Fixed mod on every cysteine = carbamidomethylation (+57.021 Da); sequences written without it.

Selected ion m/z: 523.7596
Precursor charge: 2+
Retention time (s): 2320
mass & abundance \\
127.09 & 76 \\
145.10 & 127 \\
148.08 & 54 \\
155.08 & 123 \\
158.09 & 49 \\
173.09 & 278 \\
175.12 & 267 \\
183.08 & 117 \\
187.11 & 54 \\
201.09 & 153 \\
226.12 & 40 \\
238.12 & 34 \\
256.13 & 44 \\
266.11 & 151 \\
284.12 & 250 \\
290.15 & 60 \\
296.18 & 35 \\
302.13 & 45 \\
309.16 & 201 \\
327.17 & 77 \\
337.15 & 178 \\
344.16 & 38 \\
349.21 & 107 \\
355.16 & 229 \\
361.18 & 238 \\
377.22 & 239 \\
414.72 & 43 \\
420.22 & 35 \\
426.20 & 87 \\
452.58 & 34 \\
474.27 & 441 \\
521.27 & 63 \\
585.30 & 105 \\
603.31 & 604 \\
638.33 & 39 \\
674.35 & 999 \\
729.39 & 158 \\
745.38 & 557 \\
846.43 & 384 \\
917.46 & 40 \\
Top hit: EATAAELADR
Assignment confidence: firm, 99%
Modified residues: none
Elemental formula: C42H71N13O18
Mass error: +0.6 ppm
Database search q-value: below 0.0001
From protein: Iron-dependent extradiol dioxygenase (hsaC, P9WNW7)
Organism: Mycobacterium tuberculosis
Measured neutral mass: 1045.505 Da
Residues the ladder does not order: none
Ions assigned: 175.12 (y1) | 290.15 (y2) | 361.18 (y3) | 474.27 (y4) | 603.31 (y5) | 674.35 (y6) | 745.38 (y7) | 846.43 (y8) | 917.46 (y9) | 201.09 (b2) | 302.13 (b3) | 158.09 (y1-NH3) | 344.16 (y3-NH3) | 585.30 (y5-H2O) | 414.72 (y8-H2O 2+) | 183.08 (b2-H2O) | 284.12 (b3-H2O) | 355.16 (b4-H2O) | 426.20 (b5-H2O) | 173.09 (a2)

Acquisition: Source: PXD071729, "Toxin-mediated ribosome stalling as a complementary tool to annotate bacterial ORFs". Sample source (organism): Mycobacterium tuberculosis H37Rv. Proteolysis: trypsin. Tandem mass spectra were obtained on Orbitrap Eclipse.